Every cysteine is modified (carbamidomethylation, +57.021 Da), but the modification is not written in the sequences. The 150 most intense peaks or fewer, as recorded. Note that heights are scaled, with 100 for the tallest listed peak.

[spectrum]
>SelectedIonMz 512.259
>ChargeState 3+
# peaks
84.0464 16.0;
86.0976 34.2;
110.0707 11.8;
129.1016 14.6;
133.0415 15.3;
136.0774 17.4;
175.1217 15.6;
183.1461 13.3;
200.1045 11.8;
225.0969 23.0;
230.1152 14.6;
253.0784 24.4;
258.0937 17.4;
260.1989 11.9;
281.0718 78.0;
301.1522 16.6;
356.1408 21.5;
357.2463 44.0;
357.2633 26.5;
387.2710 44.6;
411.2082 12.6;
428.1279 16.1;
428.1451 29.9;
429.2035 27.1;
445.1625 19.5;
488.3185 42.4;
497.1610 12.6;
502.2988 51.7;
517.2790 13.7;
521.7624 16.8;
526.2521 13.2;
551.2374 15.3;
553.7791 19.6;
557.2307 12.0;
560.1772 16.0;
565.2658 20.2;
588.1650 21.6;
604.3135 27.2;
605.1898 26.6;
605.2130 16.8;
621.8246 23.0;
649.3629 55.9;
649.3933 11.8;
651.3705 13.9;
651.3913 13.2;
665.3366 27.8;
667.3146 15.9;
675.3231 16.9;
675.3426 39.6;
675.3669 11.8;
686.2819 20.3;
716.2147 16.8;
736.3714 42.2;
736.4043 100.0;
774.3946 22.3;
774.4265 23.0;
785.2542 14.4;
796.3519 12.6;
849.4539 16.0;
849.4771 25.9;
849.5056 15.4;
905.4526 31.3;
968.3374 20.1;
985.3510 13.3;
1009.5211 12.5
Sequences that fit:
* AQTGAPCLSFDIVR	confident, 99%
Formula: C66H107N19O21S
Monoisotopic mass: 1533.7610 Da
Matched intensity: 32%
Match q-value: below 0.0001
Protein's organism: Homo sapiens
Peak identities:
86.0976,imm(L/I)
133.0415,imm(C(cam))
175.1217,y1
200.1045,b2
230.1152,TGA internal
301.1522,b3
387.2710,y3
429.2035,b5
502.2988,y4
526.2521,b6
553.7791,y9++
649.3629,y5
686.2819,b7
736.4043,y6
849.4771,y7
1009.5211,y8

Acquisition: Origin (species): Homo sapiens. Recorded for this sample: material: induced pluripotent stem cells; strain: 32R1-P32. The proteins were cleaved with trypsin. Mass spectrometer: TripleTOF 5600.